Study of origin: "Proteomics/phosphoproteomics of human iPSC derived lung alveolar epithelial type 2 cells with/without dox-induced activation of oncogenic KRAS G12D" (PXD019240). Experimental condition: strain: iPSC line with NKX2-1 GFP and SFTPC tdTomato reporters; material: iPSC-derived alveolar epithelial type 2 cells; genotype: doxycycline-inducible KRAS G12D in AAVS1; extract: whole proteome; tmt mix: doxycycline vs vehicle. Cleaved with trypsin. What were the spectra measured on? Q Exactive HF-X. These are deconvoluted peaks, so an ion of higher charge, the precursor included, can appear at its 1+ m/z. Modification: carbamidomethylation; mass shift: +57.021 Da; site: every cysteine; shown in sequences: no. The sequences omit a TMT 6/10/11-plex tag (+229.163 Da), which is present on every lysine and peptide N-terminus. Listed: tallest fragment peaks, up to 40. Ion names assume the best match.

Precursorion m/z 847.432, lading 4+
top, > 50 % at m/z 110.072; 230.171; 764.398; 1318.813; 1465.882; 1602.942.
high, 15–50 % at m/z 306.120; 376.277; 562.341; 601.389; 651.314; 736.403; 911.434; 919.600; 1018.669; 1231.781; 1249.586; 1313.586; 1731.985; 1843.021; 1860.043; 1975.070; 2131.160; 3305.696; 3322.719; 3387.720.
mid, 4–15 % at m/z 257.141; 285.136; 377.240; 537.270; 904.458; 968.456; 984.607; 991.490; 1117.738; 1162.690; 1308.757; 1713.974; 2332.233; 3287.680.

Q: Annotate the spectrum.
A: 376.277 [y1 +K], 562.341 [y3 +GE], 919.600 [y4 +K], 1018.669 [y5 +V], 1117.738 [y6 +V], 1231.781 [y7 +N], 1318.813 [y8 +S], 1465.882 [y9 +F], 1602.942 [y10 +H], 1731.985 [y11 +E], 1860.043 [y12 +Q], 1975.070 [y13 +D], 2131.160 [y15 +GV], 2332.233 [y17 +SN], 377.240 [b1 +F], 537.270 [b2 +C], 651.314 [b3 +N], 764.398 [b4 +I], 911.434 [b5 +M[Oxidation]], 968.456 [b6 +G], 1313.586 [b10], 1713.974 [y11-H2O], 1843.021 [y12-NH3], 904.458 [b6-CH4SO], 991.490 [b7-CH4SO], 1249.586 [b10-CH4SO], 736.403 [a4], 257.141 [internal-HF-CO], 285.136 [internal-HF], 110.072 [imm(H)], 230.171 [whole tag]

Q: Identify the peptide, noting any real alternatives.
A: FCNIM[Oxidation]GSSNGVDQEHFSNVVKGEK (prob. 0.99)

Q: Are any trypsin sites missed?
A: 1 skipped, after K21.

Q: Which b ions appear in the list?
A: b1, b2, b3, b4, b5, b6 and b10.

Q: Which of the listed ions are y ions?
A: y1, y3, y4, y5, y6, y7, y8, y9, y10, y11, y12, y13, y15 and y17.

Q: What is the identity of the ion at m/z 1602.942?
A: m/z 1602.942, ion y10, the last 10 residues (HFSNVVKGEK), charge 1+.